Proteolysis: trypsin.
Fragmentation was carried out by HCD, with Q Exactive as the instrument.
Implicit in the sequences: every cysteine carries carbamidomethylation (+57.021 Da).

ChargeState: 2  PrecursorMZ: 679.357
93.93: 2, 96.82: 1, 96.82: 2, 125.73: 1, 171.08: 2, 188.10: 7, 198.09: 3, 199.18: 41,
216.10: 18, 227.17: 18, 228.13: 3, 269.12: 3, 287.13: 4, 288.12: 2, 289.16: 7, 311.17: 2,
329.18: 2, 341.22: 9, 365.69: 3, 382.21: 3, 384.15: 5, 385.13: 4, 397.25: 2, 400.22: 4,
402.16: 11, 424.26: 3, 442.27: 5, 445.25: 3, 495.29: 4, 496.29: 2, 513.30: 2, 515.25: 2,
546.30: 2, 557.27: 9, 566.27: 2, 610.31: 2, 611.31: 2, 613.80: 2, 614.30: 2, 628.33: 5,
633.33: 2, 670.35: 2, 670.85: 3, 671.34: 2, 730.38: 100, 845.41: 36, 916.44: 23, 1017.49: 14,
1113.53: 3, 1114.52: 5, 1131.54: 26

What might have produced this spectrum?
1. LINTADPSTGVGGR, probability 0.99

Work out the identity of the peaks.
730.38	y8
199.18	a2
845.41	y9
1131.54	y12
916.44	y10
216.10	int NT
227.17	b2
1017.49	y11
402.16	int NTAD
557.27	y12-H2O(2+)
341.22	b3
289.16	y3
188.10	int NT-CO
442.27	b4
628.33	b6
287.13	int NTA
495.29	b5-H2O
400.22	int INTA
424.26	b4-H2O
1113.53	y12-H2O
445.25	y5
269.12	int NTA-H2O
198.09	int NT-H2O
365.69	y8(2+)
670.85	precursor-NH3(2+)
228.13	int IN
546.30	y6
670.35	precursor-H2O(2+)
311.17	int INT-H2O
611.31	b6-NH3
614.30	y13-NH3(2+)
566.27	y12(2+)
329.18	int INT
513.30	b5
288.12	int TAD
613.80	y13-H2O(2+)
633.33	y7
610.31	b6-H2O